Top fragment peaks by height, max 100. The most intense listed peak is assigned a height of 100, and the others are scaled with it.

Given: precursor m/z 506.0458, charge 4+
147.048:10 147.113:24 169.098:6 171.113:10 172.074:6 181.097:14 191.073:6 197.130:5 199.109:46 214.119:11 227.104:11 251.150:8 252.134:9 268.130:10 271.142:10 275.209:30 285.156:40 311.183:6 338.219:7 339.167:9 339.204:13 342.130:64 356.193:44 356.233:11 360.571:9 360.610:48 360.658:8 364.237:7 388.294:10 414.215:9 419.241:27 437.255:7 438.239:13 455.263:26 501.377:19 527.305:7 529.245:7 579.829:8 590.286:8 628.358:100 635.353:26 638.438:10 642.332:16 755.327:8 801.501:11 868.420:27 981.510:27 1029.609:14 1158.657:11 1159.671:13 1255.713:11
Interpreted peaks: 147.113 -> y1; 275.209 -> y2; 388.294 -> y3; 501.377 -> y4; 638.438 -> y5; 801.501 -> y6; 1029.609 -> y8; 1158.657 -> y9; 579.829 -> y9 2+; 1255.713 -> y10; 628.358 -> y10 2+; 419.241 -> y10 3+; 214.119 -> b2; 271.142 -> b3; 455.263 -> b5; 437.255 -> b5-H2O; 438.239 -> b5-NH3; 635.353 -> b7-H2O; 169.098 -> AP internal; 171.113 -> GL internal; 172.074 -> NG internal; 181.097 -> PT-H2O internal; 199.109 -> PT internal; 227.104 -> PE internal; 251.150 -> HL internal; 285.156 -> NGL internal; 339.204 -> GLAP internal; 342.130 -> PED internal; 356.193 -> NGLA internal; 364.237 -> HLI internal; 414.215 -> LYH internal; 529.245 -> DLYH internal
Best match: VNGLAPTIPEDLYHLIKK (99%)
Mods: none; Molecular formula: C94H153N23O26; Error: +9.1 ppm; Bond coverage: 12 of 17; Neutral mass: 2020.154 Da

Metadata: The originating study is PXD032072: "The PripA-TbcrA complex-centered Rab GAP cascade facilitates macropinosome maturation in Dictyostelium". organism=Dictyostelium discoideum. Digestion enzyme: trypsin. Spectra from Q Exactive, fragmentation method HCD.